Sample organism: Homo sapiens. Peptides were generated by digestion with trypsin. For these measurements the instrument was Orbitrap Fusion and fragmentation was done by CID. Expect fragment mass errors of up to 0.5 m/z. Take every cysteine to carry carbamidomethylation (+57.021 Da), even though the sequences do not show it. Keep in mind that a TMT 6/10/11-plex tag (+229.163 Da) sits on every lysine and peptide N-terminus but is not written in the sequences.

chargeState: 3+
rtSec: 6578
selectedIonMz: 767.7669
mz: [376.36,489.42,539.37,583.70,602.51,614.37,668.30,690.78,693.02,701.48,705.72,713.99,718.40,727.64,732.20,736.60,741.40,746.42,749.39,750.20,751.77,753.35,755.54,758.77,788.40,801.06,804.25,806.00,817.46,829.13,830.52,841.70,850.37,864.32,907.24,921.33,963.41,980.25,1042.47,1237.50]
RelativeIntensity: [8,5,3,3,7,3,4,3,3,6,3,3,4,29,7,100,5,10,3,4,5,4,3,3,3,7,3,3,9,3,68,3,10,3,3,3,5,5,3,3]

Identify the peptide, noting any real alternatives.
LGVDTDPHTNTGYVIIK
Confidence: confident, 99%

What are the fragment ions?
{"376.36": "y_1", "489.42": "y_2", "602.51": "y_3", "614.37": "b_4", "701.48": "y_4", "727.64": "y_11-18(2+)", "736.60": "y_11(2+)", "801.06": "b_13(2+)", "830.52": "b_6", "850.37": "b_14(2+)", "907.24": "b_15(2+)", "980.25": "y_16(2+)"}

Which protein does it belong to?
Cadherin-17 (CDH17, Q12864), residues 500 to 516.